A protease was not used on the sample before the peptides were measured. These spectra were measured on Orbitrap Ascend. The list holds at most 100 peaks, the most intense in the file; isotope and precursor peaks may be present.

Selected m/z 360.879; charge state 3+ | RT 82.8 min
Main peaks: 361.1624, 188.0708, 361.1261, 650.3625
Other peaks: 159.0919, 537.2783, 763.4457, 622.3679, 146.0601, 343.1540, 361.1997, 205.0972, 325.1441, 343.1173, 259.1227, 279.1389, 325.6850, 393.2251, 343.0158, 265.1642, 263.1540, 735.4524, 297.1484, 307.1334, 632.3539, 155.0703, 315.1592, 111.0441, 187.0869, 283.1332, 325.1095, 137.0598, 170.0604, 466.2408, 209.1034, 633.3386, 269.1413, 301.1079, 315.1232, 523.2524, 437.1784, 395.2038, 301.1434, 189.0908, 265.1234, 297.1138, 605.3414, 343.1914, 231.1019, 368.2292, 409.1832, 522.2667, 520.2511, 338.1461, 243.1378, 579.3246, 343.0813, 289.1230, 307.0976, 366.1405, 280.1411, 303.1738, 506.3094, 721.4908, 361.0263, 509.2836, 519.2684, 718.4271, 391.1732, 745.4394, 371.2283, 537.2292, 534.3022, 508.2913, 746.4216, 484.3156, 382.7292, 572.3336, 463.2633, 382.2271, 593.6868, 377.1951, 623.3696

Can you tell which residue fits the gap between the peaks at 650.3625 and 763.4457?
The peaks are 113.0832 apart, matching leucine or isoleucine (L/I) with residue mass 113.0841.

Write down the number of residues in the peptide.
Residue count: 9.

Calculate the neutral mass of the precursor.
The expression (m/z − 1.00728) × 3 evaluates to 1079.615 Da.

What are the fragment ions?
205.0972 (y1+); 395.2038 (b3+); 466.2408 (b4+); 537.2783 (b5+); 269.1413 (b5++); 650.3625 (b6+); 325.6850 (b6++); 763.4457 (b7+); 382.2271 (b7++); 187.0869 (y1-H2O+); 377.1951 (b3-H2O+); 519.2684 (b5-H2O+); 520.2511 (b5-NH3+); 632.3539 (b6-H2O+); 633.3386 (b6-NH3+); 745.4394 (b7-H2O+); 746.4216 (b7-NH3+); 509.2836 (a5+); 622.3679 (a6+); 735.4524 (a7+); 280.1411 (internal-HAA); 338.1461 (internal-EHA); 393.2251 (internal-HAAI); 409.1832 (internal-EHAA); 159.0919 (W immonium); 623.3696 (a6+ M+1)

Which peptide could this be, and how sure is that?
1) KEHAAIILW, probability 0.99